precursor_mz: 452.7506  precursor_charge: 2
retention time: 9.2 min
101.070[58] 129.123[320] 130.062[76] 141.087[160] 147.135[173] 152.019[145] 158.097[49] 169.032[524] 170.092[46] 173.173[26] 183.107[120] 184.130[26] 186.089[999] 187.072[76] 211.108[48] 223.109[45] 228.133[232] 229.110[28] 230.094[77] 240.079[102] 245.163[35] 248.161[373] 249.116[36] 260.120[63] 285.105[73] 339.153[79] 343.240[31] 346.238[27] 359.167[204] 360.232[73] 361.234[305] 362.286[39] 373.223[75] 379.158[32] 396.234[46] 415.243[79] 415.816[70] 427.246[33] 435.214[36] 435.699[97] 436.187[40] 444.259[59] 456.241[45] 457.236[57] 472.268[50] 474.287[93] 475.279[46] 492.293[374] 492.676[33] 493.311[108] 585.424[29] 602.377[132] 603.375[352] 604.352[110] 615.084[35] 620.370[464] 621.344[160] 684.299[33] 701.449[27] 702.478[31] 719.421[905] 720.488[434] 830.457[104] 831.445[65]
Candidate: GQVQMLTK
Match probability: 99%
Other possibilities: none
Monoisotopic mass: 903.4848 Da | Precursor mass error: +2.1 ppm | Share of listed intensity explained: 44% | Bond coverage: 5 of 7 | Protein: DNA-directed RNA polymerase subunit beta (Nmar_0347, A9A459) | Residues: 1003-1010 | Precursor neutral mass: 903.487 Da
Labelled peaks: 248.16 [y_2] | 361.23 [y_3] | 492.29 [y_4] | 620.37 [y_5] | 719.42 [y_6] | 186.09 [b_2] | 343.24 [y_3-H2O] | 474.29 [y_4-H2O] | 475.28 [y_4-NH3] | 830.46 [y_7-NH3] | 415.24 [y_7-H2O 2+] | 158.10 [a_2] | 472.27 [int VQML] | 101.07 [immonium Q]

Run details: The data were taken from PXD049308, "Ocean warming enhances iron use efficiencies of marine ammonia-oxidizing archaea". Origin (species): Nitrosopumilus maritimus SCM1. Recorded for this sample: strain: SCM1; material: whole cells; medium: trace metal clean medium with 1 mM ammonia. The digestion used trypsin. Acquisition instrument: Orbitrap Fusion.